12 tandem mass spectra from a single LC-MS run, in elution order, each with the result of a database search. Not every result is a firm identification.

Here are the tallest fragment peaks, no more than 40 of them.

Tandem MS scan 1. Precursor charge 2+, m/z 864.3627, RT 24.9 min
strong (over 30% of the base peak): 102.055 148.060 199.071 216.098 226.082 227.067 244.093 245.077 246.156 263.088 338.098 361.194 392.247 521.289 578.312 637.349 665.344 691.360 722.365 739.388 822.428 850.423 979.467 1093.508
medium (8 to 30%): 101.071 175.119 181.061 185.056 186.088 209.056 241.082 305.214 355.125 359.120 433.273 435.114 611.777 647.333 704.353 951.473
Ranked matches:
1. (+304.21)-SEGSGQENENEDE	99%
Modified residues: a TMTpro tag on the N-terminus
Bond coverage: 10 of 12
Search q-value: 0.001
Peptide ends: one end was not made by the enzyme
Residues the ladder does not order: E9-E11
Explained peaks:
| m/z | ion |
|---|---|
| 101.071 | imm(Q) |
| 102.055 | imm(E) |
| 148.060 | y(1) |
| 186.088 | int. GQ |
| 216.098 | int. EN-CO |
| 226.082 | int. EN-H2O |
| 244.093 | int. EN |
| 245.077 | y(2)-H2O |
| 263.088 | y(2) |
| 305.214 | cleaved tag |
| 359.120 | int. NED |
| 392.247 | b(1) |
| 521.289 | b(2) |
| 578.312 | b(3) |
| 637.349 | a(4) |
| 647.333 | b(4)-H2O |
| 665.344 | b(4) |
| 704.353 | b(5)-H2O |
| 722.365 | b(5) |
| 822.428 | a(6) |
| 850.423 | b(6) |
| 951.473 | a(7) |
| 979.467 | b(7) |
| 1093.508 | b(8) |

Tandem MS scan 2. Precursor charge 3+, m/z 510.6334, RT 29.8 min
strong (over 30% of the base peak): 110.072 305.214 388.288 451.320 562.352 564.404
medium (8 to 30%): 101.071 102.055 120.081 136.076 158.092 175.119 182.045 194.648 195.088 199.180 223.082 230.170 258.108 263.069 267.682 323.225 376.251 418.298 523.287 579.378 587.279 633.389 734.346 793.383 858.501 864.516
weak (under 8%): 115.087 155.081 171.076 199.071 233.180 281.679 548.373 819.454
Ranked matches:
1. K(+304.21)EAADM(+15.99)LK(+304.21)	75%
2. none of these	25%
Explained peaks:
| m/z | ion |
|---|---|
| 102.055 | imm(E) |
| 258.108 | int. AAD |
| 281.679 | b(2)++ |
| 305.214 | cleaved tag |
| 451.320 | y(1) |
| 562.352 | b(2) |
| 564.404 | y(2) |
| 633.389 | b(3) |
| 819.454 | b(5) |

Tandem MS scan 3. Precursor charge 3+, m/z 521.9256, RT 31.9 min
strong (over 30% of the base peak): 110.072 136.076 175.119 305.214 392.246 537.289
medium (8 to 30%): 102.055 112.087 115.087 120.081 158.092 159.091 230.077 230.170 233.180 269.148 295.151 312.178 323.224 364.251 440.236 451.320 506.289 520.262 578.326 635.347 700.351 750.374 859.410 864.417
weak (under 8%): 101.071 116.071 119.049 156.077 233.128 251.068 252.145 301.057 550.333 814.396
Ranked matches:
1. (+304.21)-SWGN(+0.98)NYPQHR	99%
Modified residues: a TMTpro tag on the N-terminus and deamidation on N4
Bond coverage: 9 of 9
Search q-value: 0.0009
Residues the ladder does not order: none
Explained peaks:
| m/z | ion |
|---|---|
| 101.071 | imm(Q) |
| 110.072 | imm(H) |
| 112.087 | imm(R-NH3) |
| 136.076 | imm(Y) |
| 158.092 | y(1)-NH3 |
| 159.091 | imm(W) |
| 175.119 | y(1) |
| 230.077 | int. N(+0.98)N |
| 269.148 | y(4)++ |
| 295.151 | y(2)-NH3 |
| 305.214 | cleaved tag |
| 312.178 | y(2) |
| 364.251 | a(1) |
| 392.246 | b(1) |
| 440.236 | y(3) |
| 520.262 | y(4)-NH3 |
| 537.289 | y(4) |
| 550.333 | a(2) |
| 578.326 | b(2) |
| 635.347 | b(3) |
| 700.351 | y(5) |
| 750.374 | b(4) |
| 814.396 | y(6) |
| 864.417 | b(5) |

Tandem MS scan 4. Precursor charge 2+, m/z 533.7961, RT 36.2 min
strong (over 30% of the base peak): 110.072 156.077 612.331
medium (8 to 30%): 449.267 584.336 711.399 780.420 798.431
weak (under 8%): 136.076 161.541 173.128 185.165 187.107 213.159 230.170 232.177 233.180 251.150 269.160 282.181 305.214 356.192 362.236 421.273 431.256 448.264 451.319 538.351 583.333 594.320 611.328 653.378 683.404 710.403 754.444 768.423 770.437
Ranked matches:
1. (+304.21)-GSYVSIH	99%
Modified residues: a TMTpro tag on the N-terminus
Bond coverage: 6 of 6
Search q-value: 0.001
Peptide ends: one end was not made by the enzyme
Residues the ladder does not order: none
Explained peaks:
| m/z | ion |
|---|---|
| 110.072 | imm(H) |
| 136.076 | imm(Y) |
| 156.077 | y(1) |
| 187.107 | int. VS |
| 251.150 | y(2)-H2O |
| 269.160 | y(2) |
| 305.214 | cleaved tag |
| 356.192 | y(3) |
| 362.236 | b(1) |
| 421.273 | a(2) |
| 431.256 | b(2)-H2O |
| 449.267 | b(2) |
| 584.336 | a(3) |
| 594.320 | b(3)-H2O |
| 612.331 | b(3) |
| 683.404 | a(4) |
| 711.399 | b(4) |
| 770.437 | a(5) |
| 780.420 | b(5)-H2O |
| 798.431 | b(5) |

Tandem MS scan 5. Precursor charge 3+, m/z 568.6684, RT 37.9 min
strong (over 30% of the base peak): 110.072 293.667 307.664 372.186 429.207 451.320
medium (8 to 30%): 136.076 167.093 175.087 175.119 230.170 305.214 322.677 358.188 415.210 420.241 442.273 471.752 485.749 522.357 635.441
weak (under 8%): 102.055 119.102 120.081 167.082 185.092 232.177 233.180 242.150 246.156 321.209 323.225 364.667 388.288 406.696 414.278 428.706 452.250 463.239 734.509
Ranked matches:
1. (+304.21)-DH(+57.02)ENIVIAK(+304.21)	75%
2. none of these	25%
Explained peaks:
| m/z | ion |
|---|---|
| 102.055 | imm(E) |
| 110.072 | imm(H) |
| 305.214 | cleaved tag |
| 307.664 | b(2)++ |
| 372.186 | b(3)++ |
| 420.241 | b(1) |
| 429.207 | b(4)++ |
| 451.320 | y(1) |
| 485.749 | b(5)++ |
| 522.357 | y(2) |
| 635.441 | y(3) |
| 734.509 | y(4) |

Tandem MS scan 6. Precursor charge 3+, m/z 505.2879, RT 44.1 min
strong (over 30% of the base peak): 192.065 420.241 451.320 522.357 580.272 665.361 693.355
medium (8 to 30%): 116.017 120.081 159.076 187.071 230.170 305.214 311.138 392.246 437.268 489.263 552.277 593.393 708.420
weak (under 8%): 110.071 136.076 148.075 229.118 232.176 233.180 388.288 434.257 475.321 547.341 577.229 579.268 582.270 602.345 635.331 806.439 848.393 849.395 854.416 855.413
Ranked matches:
1. (+304.21)-DC(+57.02)LIN(+0.98)AAK(+304.21)	99%
Modified residues: a TMTpro tag on the N-terminus, carbamidomethylation on C2, deamidation on N5 and a TMTpro tag on K8
Bond coverage: 7 of 7
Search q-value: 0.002
Residues the ladder does not order: none
Explained peaks:
| m/z | ion |
|---|---|
| 159.076 | int. N(+0.98)A-CO |
| 187.071 | int. N(+0.98)A |
| 229.118 | int. IN(+0.98) |
| 305.214 | cleaved tag |
| 392.246 | a(1) |
| 420.241 | b(1) |
| 451.320 | y(1) |
| 522.357 | y(2) |
| 552.277 | a(2) |
| 580.272 | b(2) |
| 593.393 | y(3) |
| 665.361 | a(3) |
| 693.355 | b(3) |
| 708.420 | y(4) |
| 806.439 | b(4) |

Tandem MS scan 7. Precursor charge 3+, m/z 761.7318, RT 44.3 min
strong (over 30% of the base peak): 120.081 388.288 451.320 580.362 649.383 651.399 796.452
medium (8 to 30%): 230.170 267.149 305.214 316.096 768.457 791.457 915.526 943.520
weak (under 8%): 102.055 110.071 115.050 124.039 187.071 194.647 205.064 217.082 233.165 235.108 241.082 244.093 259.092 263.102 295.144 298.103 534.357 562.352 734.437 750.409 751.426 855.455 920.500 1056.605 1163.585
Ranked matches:
1. K(+304.21)TDFFIGGEEGM(+15.99)AEK(+304.21)	98%
Modified residues: a TMTpro tag on K1, oxidation on M12 and a TMTpro tag on K15
Bond coverage: 9 of 14
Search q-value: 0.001
Residues the ladder does not order: K1-T2, G7-E10, G11-M12
Explained peaks:
| m/z | ion |
|---|---|
| 102.055 | imm(E) |
| 115.050 | int. GG |
| 120.081 | imm(F) |
| 187.071 | int. GE |
| 205.064 | int. GM(+15.99) |
| 217.082 | int. TD |
| 235.108 | int. DF-CO |
| 241.082 | int. EE-H2O |
| 244.093 | int. GGE |
| 259.092 | int. EE |
| 263.102 | int. DF |
| 267.149 | int. FF-CO |
| 295.144 | int. FF |
| 305.214 | cleaved tag |
| 451.320 | y(1) |
| 534.357 | b(2) |
| 562.352 | y(2)-H2O |
| 580.362 | y(2) |
| 649.383 | b(3) |
| 651.399 | y(3) |
| 734.437 | y(4)-CH4SO |
| 768.457 | a(4) |
| 791.457 | y(5)-CH4SO |
| 796.452 | b(4) |
| 855.455 | y(5) |
| 915.526 | a(5) |
| 920.500 | y(6)-CH4SO |
| 943.520 | b(5) |
| 1056.605 | b(6) |
| 1163.585 | y(9)-CH4SO |

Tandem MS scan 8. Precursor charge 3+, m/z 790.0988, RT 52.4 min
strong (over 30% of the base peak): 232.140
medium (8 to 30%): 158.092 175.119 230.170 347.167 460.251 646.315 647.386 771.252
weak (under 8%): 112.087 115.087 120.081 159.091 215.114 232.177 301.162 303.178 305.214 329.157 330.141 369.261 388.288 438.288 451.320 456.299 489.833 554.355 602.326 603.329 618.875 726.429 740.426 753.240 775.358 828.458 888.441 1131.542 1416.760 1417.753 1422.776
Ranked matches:
1. (+304.21)-K(+304.21)LQEEGWLEGELN(+0.98)GR with an M+1 precursor	90%
Modified residues: a TMTpro tag on the N-terminus, a TMTpro tag on K1 and deamidation on N13
Bond coverage: 12 of 14
Residues the ladder does not order: L2-Q3, G10-E11
Explained peaks:
| m/z | ion |
|---|---|
| 112.087 | imm(R-NH3) |
| 158.092 | y(1)-NH3 |
| 159.091 | imm(W) |
| 175.119 | y(1) |
| 215.114 | y(2)-NH3 |
| 232.140 | y(2) |
| 305.214 | cleaved tag |
| 329.157 | y(3)-H2O |
| 330.141 | y(3)-NH3 |
| 347.167 | y(3) |
| 369.261 | b(1)++ |
| 460.251 | y(4) |
| 489.833 | b(3)++ |
| 554.355 | b(4)++ |
| 618.875 | b(5)++ |
| 646.315 | y(6) |
| 647.386 | b(6)++ |
| 740.426 | b(7)++ |
| 775.358 | y(7) |
| 888.441 | y(8) |
| 1131.542 | y(10) |

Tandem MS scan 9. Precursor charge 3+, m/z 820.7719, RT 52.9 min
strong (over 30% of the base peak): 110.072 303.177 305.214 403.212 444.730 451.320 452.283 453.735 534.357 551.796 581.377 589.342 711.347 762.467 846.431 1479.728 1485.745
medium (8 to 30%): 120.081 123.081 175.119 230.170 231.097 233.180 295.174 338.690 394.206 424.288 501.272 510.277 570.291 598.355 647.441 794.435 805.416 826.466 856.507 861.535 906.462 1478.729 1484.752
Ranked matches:
1. (+304.21)-FHSETLTEGDLVDLM(+15.99)K(+304.21) with an M+1 precursor	99%
Modified residues: a TMTpro tag on the N-terminus, oxidation on M15 and a TMTpro tag on K16
Bond coverage: 10 of 15
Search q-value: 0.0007
Residues the ladder does not order: T7-D10, L11-V12, D13-L14
Explained peaks:
| m/z | ion |
|---|---|
| 110.072 | imm(H) |
| 120.081 | imm(F) |
| 231.097 | int. ET |
| 295.174 | b(2)++ |
| 305.214 | cleaved tag |
| 338.690 | b(3)++ |
| 394.206 | b(4)-H2O++ |
| 403.212 | b(4)++ |
| 424.288 | a(1) |
| 444.730 | b(5)-H2O++ |
| 451.320 | y(1) |
| 452.283 | b(1) |
| 453.735 | b(5)++ |
| 501.272 | b(6)-H2O++ |
| 510.277 | b(6)++ |
| 534.357 | y(2)-CH4SO |
| 551.796 | b(7)-H2O++ |
| 589.342 | b(2) |
| 598.355 | y(2) |
| 647.441 | y(3)-CH4SO |
| 711.347 | b(10)++ |
| 762.467 | y(4)-CH4SO |
| 805.416 | b(4) |
| 826.466 | y(4) |
| 861.535 | y(5)-CH4SO |
| 906.462 | b(5) |

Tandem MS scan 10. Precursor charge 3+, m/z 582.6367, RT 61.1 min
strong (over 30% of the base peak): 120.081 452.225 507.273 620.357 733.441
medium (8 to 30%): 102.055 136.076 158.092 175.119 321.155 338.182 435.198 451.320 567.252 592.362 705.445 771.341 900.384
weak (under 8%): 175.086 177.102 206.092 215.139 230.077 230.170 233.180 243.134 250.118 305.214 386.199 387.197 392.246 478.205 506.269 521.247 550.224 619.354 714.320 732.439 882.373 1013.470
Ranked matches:
1. (+304.21)-SDLLLEGFN(+0.98)NYR	99%
Modified residues: a TMTpro tag on the N-terminus and deamidation on N9
Bond coverage: 11 of 11
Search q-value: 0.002
Residues the ladder does not order: none
Explained peaks:
| m/z | ion |
|---|---|
| 102.055 | imm(E) |
| 120.081 | imm(F) |
| 136.076 | imm(Y) |
| 158.092 | y(1)-NH3 |
| 175.119 | y(1) |
| 215.139 | int. LE-CO |
| 230.077 | int. N(+0.98)N |
| 243.134 | int. LE |
| 305.214 | cleaved tag |
| 321.155 | y(2)-NH3 |
| 338.182 | y(2) |
| 392.246 | b(1) |
| 435.198 | y(3)-NH3 |
| 452.225 | y(3) |
| 507.273 | b(2) |
| 550.224 | y(4)-NH3 |
| 567.252 | y(4) |
| 592.362 | a(3) |
| 620.357 | b(3) |
| 705.445 | a(4) |
| 714.320 | y(5) |
| 733.441 | b(4) |
| 771.341 | y(6) |
| 882.373 | y(7)-H2O |
| 900.384 | y(7) |
| 1013.470 | y(8) |

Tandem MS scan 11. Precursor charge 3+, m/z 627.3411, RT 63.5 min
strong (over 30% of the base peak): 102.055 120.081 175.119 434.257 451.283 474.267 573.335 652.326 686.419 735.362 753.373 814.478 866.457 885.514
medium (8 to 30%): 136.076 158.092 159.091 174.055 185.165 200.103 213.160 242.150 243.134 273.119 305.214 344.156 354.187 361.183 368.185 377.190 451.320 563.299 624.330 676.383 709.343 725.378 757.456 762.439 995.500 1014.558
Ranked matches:
1. (+304.21)-EW(+31.99)TLEAGALVLADR	90%
Modified residues: a TMTpro tag on the N-terminus and dioxidation on W2
Bond coverage: 12 of 13
Residues the ladder does not order: A12-D13
Explained peaks:
| m/z | ion |
|---|---|
| 102.055 | imm(E) |
| 158.092 | y(1)-NH3 |
| 159.091 | imm(W) |
| 175.119 | y(1) |
| 185.165 | int. LV-CO |
| 200.103 | int. AGA |
| 213.160 | int. LV |
| 242.150 | int. GAL |
| 243.134 | int. LE |
| 273.119 | y(2)-NH3 |
| 305.214 | cleaved tag |
| 344.156 | y(3)-NH3 |
| 361.183 | y(3) |
| 434.257 | b(1) |
| 474.267 | y(4) |
| 573.335 | y(5) |
| 624.330 | a(2) |
| 652.326 | b(2) |
| 686.419 | y(6) |
| 725.378 | a(3) |
| 735.362 | b(3)-H2O |
| 753.373 | b(3) |
| 757.456 | y(7) |
| 814.478 | y(8) |
| 866.457 | b(4) |
| 885.514 | y(9) |
| 995.500 | b(5) |
| 1014.558 | y(10) |

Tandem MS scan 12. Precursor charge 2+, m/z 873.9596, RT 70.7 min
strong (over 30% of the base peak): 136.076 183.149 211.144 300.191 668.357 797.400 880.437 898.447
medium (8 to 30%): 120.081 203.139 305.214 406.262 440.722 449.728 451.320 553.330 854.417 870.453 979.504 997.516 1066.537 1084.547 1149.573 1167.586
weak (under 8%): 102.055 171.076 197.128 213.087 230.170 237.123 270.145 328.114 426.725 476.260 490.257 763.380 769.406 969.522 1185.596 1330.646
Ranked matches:
1. (+304.21)-TFDETVSTYVPLA	99%
Modified residues: a TMTpro tag on the N-terminus
Bond coverage: 10 of 12
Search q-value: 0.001
Peptide ends: one end was not made by the enzyme
Residues the ladder does not order: Y9-V10, L12-A13
Explained peaks:
| m/z | ion |
|---|---|
| 102.055 | imm(E) |
| 120.081 | imm(F) |
| 136.076 | imm(Y) |
| 183.149 | int. PL-CO |
| 197.128 | int. VP |
| 203.139 | y(2) |
| 211.144 | int. PL |
| 300.191 | y(3) |
| 305.214 | cleaved tag |
| 406.262 | b(1) |
| 553.330 | b(2) |
| 668.357 | b(3) |
| 769.406 | a(4) |
| 797.400 | b(4) |
| 870.453 | a(5) |
| 880.437 | b(5)-H2O |
| 898.447 | b(5) |
| 969.522 | a(6) |
| 979.504 | b(6)-H2O |
| 997.516 | b(6) |
| 1066.537 | b(7)-H2O |
| 1084.547 | b(7) |
| 1167.586 | b(8)-H2O |
| 1185.596 | b(8) |
| 1330.646 | b(9)-H2O |

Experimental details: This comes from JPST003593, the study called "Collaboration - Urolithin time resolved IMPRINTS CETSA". The material is from Homo sapiens. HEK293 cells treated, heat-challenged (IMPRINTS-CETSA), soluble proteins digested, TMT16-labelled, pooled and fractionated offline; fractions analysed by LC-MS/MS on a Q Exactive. Sample details: strain: HEK293; material: cells; fraction: 8. Protein digestion was performed with trypsin. MS/MS on Q Exactive, fragmentation by HCD.